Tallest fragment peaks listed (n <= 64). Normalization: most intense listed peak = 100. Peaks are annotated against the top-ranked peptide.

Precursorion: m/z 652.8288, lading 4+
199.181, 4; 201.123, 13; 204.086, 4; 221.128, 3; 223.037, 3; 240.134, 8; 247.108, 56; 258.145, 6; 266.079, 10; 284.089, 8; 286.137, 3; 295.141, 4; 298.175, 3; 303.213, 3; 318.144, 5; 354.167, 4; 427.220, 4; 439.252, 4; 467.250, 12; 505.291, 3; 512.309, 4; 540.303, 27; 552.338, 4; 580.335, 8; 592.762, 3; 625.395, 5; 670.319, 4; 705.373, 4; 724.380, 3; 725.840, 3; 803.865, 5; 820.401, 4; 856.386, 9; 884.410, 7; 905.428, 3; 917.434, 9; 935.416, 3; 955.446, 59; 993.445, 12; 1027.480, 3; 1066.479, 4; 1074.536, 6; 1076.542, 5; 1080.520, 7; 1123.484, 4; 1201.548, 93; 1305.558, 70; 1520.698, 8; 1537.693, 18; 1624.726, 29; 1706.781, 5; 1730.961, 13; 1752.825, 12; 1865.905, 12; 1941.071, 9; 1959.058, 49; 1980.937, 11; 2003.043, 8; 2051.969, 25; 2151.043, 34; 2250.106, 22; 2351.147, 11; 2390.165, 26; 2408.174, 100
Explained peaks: b2 (201.12); b3-18 (240.13); b3 (258.15); y9(3+) (286.14); y7 (670.32); y17-18(2+) (803.87); y9 (856.39); y10 (993.45); y16 (1537.69); y17 (1624.73); y18 (1752.83); y19 (1865.91); y20 (1980.94); y21 (2051.97); y22 (2151.04); y23 (2250.11); y24 (2351.15); y25-18 (2390.17); y25 (2408.17)
Top hit: SLGTVVADLKSPTSTSAHGESHGANGK, probability 0.99
PTMs: none
Elemental formula: C108H178N34O41
Calculated monoisotopic mass: 2607.2889 Da
Intensity explained: 39%
Bond coverage: 13 of 26
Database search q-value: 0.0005
Order not shown by the fragments: S1-L2, P12-A17, G19-E20, S21-K27

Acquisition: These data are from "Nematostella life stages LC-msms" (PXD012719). The analysed material came from Nematostella vectensis. The proteins were cleaved with trypsin. Spectra from Q Exactive. Charge deconvolution was applied to those fragments whose charge was readable.